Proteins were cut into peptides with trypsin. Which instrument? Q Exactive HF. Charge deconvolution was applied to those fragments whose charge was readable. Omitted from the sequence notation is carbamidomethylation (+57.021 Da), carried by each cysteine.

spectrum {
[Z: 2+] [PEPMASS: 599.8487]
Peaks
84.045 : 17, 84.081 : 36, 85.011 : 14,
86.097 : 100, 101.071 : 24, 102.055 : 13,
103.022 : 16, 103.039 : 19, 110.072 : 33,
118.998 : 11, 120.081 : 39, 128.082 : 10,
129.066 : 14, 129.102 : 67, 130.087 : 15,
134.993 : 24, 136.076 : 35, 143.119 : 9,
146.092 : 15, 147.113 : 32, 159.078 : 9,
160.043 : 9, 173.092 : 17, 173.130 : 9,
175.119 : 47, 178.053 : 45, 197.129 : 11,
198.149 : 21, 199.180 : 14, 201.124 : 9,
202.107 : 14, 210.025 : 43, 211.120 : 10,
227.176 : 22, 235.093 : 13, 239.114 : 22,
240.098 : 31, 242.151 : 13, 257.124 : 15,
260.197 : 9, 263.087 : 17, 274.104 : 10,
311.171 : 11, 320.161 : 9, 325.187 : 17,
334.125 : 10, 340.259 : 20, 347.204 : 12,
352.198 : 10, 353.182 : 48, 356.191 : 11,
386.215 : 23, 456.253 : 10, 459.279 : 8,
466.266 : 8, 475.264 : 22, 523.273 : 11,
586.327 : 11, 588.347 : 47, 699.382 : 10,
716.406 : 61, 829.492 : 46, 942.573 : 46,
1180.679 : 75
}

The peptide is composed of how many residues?
It has 10 residues.

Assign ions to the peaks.
175.12	y1 +R
347.20	y3 +TA
475.26	y4 +Q
588.35	y5 +L
716.41	y6 +Q
829.49	y7 +L
942.57	y8 +L
257.12	b2 +QQ
699.38	y6-NH3
239.11	b2-H2O
240.10	b2-NH3
352.20	b3-H2O
353.18	b3-NH3
466.27	b4-NH3
101.07	a1
84.05	imm(Q-NH3)
86.10	imm(L/I)

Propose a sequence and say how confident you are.
QQLLQLQTAR - 99%

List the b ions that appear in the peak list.
b2.